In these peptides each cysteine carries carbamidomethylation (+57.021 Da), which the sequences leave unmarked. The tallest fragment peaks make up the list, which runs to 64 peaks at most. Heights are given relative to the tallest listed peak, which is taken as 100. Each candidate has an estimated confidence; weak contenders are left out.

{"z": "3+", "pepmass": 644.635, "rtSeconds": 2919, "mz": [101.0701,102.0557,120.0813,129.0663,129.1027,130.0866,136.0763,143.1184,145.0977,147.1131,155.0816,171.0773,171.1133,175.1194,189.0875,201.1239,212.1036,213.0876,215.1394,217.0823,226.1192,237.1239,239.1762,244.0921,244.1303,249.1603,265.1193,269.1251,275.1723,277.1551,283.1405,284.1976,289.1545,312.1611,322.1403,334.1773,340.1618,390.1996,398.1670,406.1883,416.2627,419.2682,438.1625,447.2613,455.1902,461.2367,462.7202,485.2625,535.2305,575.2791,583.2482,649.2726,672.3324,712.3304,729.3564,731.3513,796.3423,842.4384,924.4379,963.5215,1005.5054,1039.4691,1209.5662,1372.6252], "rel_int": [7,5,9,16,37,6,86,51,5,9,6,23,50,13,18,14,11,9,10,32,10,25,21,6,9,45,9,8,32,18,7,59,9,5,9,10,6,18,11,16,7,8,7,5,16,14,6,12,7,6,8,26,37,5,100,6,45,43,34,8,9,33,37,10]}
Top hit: TDIETYGIDKFNEACR
Conf.: 99%
Formula: C82H126N22O30S
Theoretical neutral mass: 1930.8731 Da
Share of listed intensity explained: 32%
Bonds covered: 10 of 15
From protein: Isoleucine--tRNA ligase (ileS, A0AAE6ITW3)
Interpreted peaks: [(136.08, "imm Y"), (796.34, "y6"), (1209.57, "y10"), (924.44, "y7"), (1039.47, "y8"), (217.08, "b2"), (649.27, "y5"), (189.09, "a2"), (406.19, "y3"), (175.12, "y1"), (1372.63, "y11"), (334.18, "int YGI"), (322.14, "int TYG"), (120.08, "imm F"), (535.23, "y4"), (462.72, "y7^2"), (102.06, "imm E")]
Apparently also in the isolation window: GLLYIGPNADGAK, 2+, precursor 644.85. Ions: y1 147.11, b2 171.11, y3 275.17, b3 284.20, y4 390.20, b4 447.26, y5 461.24, y6 575.28, y7 672.33, y8 729.36, y9 842.44, y10 1005.51

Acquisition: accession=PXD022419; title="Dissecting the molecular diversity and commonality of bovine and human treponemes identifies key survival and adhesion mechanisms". Conditions of this sample: material: cell pellet. Proteins were subjected to digestion with trypsin. The mass spectrometer used for acquisition was Q Exactive.